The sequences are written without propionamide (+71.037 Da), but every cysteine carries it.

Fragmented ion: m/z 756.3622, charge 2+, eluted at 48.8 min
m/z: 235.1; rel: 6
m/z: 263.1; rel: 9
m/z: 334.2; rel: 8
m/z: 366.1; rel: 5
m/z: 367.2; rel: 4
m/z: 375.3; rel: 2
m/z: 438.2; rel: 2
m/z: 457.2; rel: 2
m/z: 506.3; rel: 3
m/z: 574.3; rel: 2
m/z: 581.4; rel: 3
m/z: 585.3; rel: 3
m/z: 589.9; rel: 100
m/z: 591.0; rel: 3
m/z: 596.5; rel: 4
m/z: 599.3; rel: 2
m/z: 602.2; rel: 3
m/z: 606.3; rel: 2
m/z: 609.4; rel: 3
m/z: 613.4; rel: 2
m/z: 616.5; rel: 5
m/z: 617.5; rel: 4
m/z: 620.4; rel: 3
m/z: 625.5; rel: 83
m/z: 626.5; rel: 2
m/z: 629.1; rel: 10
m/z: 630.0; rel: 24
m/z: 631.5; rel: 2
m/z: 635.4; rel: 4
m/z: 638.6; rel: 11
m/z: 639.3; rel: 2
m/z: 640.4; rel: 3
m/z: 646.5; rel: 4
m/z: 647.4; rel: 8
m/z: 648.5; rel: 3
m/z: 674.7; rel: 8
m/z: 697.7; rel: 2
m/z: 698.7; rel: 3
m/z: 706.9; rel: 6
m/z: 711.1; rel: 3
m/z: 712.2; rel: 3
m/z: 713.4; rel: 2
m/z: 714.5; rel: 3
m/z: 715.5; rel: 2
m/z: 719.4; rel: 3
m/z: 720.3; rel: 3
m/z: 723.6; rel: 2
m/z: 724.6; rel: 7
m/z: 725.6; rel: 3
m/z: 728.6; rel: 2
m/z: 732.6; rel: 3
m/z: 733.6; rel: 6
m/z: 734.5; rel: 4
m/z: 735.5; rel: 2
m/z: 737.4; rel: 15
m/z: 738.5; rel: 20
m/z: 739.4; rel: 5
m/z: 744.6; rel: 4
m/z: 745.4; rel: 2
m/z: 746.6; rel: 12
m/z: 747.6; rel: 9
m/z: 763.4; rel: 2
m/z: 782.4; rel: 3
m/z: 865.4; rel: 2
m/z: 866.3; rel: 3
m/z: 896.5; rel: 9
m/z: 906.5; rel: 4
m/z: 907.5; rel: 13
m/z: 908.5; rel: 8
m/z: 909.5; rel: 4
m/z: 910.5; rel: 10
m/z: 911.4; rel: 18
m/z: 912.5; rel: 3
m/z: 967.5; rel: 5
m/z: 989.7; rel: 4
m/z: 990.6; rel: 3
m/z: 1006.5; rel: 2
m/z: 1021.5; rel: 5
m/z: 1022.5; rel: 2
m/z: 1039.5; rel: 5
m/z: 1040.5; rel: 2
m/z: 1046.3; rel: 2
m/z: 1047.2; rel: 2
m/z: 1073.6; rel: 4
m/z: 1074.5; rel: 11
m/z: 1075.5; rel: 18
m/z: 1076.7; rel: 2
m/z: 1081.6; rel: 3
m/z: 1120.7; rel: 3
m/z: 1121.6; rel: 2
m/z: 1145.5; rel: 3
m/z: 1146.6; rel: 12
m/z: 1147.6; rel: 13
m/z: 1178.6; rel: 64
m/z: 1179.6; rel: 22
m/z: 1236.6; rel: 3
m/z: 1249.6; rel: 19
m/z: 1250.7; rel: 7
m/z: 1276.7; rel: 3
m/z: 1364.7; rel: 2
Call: VYAPNANFEMVEK
Assignment confidence: confident
Also possible: none close
PTMs: none; Formula: C68H102N16O21S; Precursor mass error: -1.8 ppm; Share of listed intensity explained: 45%; Bond coverage: 10 of 12; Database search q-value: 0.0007; From protein: GTP diphosphokinase (relA, Q183H8); Protein's organism: Clostridioides difficile; Measured neutral mass: 1510.710 Da; Stretches of unproven order: V1-Y2, E12-K13
Peaks accounted for: [(589.9, "y10^2"), (625.5, "y11^2"), (1178.6, "y10"), (1179.6, "y10 13C"), (1249.6, "y11"), (896.5, "y7"), (263.1, "b2"), (334.2, "b3"), (1250.7, "y11 13C"), (967.5, "y8"), (635.4, "y5"), (1236.6, "b11"), (1081.6, "y9"), (782.4, "y6"), (506.3, "y4"), (375.3, "y3"), (599.3, "b6-NH3"), (1006.5, "b9")]

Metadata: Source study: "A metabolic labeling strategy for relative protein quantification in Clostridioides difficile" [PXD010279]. The sample comes from Clostridioides difficile 630. The sample: strain: 630Δerm; material: cells; extract: cytosolic protein fraction; medium: brain heart infusion (BHI) complex medium; time: late exponential phase; internal standard: 15N-labelled cells grown on 15N-CDCM. The protease here was trypsin. Setup: LTQ Orbitrap Velos, CID. The fragment scans are low resolution (about ±0.5 m/z).